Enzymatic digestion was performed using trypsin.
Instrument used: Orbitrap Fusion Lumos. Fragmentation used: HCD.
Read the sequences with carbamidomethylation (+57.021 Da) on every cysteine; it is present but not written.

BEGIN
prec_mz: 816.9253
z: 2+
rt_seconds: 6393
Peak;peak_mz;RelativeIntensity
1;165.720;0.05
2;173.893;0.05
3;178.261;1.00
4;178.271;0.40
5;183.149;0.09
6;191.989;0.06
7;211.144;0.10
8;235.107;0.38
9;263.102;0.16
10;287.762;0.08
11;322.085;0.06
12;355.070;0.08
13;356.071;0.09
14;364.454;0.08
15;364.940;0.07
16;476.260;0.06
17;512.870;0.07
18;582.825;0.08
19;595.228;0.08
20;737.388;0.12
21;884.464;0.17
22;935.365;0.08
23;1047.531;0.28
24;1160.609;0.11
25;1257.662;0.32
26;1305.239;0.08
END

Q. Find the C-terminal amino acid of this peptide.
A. K, that is, lysine.

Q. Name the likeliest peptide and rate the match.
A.
1. DFLPLYFGWFLSK (confidence 99%)

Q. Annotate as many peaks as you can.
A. {"y6": 737.39, "y7": 884.46, "y8": 1047.53, "y9": 1160.61, "y10": 1257.66, "b2": 263.10, "a2": 235.11}